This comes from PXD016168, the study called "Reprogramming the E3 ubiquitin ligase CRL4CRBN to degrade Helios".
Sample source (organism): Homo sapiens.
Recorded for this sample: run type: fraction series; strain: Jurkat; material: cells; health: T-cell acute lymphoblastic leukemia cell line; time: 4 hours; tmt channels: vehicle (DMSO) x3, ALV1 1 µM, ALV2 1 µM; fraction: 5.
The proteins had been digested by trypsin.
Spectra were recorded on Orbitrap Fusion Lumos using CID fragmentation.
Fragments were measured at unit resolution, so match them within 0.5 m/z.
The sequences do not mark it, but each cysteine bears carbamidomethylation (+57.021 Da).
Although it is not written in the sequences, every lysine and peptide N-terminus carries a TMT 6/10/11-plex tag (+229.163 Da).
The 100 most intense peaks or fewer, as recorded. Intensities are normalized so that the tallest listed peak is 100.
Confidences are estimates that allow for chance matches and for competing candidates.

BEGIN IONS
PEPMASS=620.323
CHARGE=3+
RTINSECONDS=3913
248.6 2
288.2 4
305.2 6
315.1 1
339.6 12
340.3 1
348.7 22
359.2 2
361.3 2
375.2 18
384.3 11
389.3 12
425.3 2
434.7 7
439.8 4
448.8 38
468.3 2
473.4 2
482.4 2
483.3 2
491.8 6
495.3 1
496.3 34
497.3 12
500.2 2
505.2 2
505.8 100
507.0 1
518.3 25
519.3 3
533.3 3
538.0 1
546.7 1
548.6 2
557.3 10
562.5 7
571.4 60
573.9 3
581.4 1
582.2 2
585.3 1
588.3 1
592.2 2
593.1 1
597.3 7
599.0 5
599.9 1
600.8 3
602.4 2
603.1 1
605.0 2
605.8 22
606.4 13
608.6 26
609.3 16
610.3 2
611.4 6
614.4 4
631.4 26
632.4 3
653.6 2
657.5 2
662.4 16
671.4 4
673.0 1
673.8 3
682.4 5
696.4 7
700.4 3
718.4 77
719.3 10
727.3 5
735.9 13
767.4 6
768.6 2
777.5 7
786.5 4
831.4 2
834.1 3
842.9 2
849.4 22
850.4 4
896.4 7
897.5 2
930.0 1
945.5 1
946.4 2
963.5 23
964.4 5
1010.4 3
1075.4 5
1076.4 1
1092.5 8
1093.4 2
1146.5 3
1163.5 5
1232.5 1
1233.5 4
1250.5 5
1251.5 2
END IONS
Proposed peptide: EHISAENMSLETLR (high)
Theoretical neutral mass: 1857.9458 Da | Explained intensity: 75% | Backbone bonds with an ion: 13 of 13 | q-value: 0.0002 | From protein: DNA repair protein XRCC4 (XRCC4, Q13426) | Organism: Homo sapiens | Neutral mass: 1857.947 Da | Order not fixed by the main ion series: none
Peak identities:
b7(2+): 505.8
y6: 718.4
b8(2+): 571.4
b6(2+): 448.8
b2: 496.3
y5: 631.4
y4: 518.3
y8: 963.5
b9-H2O(2+): 605.8
y7: 849.4
b4(2+): 348.7
b3: 609.3
b10-H2O(2+): 662.4
b11(2+): 735.9
y3: 389.3
b2 iso1: 497.3
b5(2+): 384.3
y6 iso1: 719.3
y9: 1092.5
b4: 696.4
b6: 896.4
b3(2+): 305.2
b5: 767.4
y10: 1163.5
y11: 1250.5
y12(2+): 682.4
y8 iso1: 964.4
b12(2+): 786.5
y7 iso1: 850.4
b10(2+): 671.4
y11-NH3: 1233.5
y2: 288.2
y4 iso1: 519.3
y6-H2O: 700.4
b7: 1010.4
y10-NH3: 1146.5
y5 iso1: 632.4
b1: 359.2
y8-NH3: 946.4
y9 iso1: 1093.4
b13(2+): 842.9
a2: 468.3
b3 iso1: 610.3
y11 iso1: 1251.5
b6 iso1: 897.5